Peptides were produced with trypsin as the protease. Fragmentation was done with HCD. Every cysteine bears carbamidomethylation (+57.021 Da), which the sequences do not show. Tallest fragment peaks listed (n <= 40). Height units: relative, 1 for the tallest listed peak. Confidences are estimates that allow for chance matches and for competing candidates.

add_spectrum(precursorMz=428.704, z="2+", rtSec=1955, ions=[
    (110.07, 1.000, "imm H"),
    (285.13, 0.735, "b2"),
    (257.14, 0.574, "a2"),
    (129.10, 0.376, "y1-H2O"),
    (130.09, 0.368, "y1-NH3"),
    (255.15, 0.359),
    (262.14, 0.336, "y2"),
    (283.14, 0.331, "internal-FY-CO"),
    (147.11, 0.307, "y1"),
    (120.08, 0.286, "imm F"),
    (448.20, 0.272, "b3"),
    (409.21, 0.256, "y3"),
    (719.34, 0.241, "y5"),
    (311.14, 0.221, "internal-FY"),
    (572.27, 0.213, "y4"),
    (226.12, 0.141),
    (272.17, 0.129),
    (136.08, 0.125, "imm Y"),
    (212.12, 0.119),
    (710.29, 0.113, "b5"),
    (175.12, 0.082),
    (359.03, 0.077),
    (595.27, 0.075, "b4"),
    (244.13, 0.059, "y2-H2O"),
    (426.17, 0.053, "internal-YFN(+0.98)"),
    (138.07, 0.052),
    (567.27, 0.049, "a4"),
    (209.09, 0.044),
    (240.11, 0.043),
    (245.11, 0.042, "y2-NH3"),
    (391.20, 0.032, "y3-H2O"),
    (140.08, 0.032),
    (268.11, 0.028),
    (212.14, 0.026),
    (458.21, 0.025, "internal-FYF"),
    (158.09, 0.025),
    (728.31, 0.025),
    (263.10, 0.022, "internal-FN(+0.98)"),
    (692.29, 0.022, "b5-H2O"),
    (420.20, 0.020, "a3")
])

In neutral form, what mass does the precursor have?
855.393 Da, which is the difference m/z − 1.00728 multiplied by 2.

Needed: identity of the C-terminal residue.
Lysine (K)

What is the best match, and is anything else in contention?
HFYFN(+0.98)K
Match probability: 99%
Other possibilities: nothing close